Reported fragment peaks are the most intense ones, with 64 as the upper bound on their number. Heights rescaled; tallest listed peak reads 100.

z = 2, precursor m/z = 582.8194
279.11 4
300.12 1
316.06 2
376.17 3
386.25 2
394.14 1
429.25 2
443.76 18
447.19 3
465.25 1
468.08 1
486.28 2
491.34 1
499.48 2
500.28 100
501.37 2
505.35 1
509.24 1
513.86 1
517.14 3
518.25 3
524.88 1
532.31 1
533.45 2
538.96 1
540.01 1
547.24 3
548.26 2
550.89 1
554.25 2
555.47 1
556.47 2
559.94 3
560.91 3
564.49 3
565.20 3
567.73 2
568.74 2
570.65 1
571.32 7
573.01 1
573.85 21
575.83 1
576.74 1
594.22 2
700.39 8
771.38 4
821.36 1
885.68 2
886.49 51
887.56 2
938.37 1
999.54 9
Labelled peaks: 279.11 (y2); 376.17 (y3-18); 447.19 (y4-18); 571.32 (b3); 573.85 (parent-18^2); 700.39 (b4); 771.38 (b5); 886.49 (b6); 887.56 (b6 isotope); 999.54 (b7)
Possible sequences:
- (tmt)-ELVEADLF (prob. 0.99)
PTMs: a TMT 6/10/11-plex tag on the N-terminus | Monoisotopic mass: 1163.6277 Da | Error: -3.0 ppm | Share of listed intensity explained: 37% | Backbone bonds with an ion: 5 of 7 | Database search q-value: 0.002 | Measured neutral mass: 1163.624 Da | Order not fixed by the main ion series: E1-V3

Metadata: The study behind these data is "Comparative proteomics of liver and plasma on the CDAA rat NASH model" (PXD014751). Sample species: Rattus norvegicus. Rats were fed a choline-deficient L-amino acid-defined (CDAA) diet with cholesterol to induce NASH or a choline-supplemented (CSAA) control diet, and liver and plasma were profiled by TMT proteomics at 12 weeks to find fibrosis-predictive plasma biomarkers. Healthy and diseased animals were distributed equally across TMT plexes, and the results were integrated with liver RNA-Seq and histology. Recorded for this sample: strain: Han Wistar (RjHan:WI); time: 12 weeks on diet; diet: CDAA and CSAA animals mixed in one TMT plex. Digestion was done with trypsin. Data were collected with CID fragmentation on Orbitrap Fusion Lumos. Low-resolution MS/MS; allow 0.5 m/z on fragment masses.